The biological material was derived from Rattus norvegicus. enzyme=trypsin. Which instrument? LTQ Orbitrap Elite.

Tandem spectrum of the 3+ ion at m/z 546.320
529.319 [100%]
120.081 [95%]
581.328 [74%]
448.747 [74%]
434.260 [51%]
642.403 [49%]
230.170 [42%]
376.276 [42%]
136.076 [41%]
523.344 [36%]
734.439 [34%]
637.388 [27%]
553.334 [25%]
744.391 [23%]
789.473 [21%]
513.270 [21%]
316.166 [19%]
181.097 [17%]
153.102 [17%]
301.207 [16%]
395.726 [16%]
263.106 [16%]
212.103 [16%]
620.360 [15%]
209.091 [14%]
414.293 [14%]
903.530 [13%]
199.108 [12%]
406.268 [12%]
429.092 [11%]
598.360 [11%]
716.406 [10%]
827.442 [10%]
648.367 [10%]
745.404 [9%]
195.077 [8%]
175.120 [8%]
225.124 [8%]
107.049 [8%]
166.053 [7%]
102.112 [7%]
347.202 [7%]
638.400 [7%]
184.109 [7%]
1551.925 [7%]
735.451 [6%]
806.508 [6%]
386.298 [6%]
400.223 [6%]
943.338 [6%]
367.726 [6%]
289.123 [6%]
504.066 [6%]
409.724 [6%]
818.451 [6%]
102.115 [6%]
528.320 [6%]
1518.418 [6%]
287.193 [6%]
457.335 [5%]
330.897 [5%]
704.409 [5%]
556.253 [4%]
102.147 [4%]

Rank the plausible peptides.
[TMT6plex]-AIDLFNPNFK[TMT6plex]
Match confidence: 99%

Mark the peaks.
120.081  Imm-F
230.170  whole tag
301.207  b1
367.726  y4 2+
376.276  y1
386.298  a2
414.293  b2
523.344  y2
529.319  b3
620.360  y3-NH3
637.388  y3
642.403  b4
734.439  y4
789.473  b5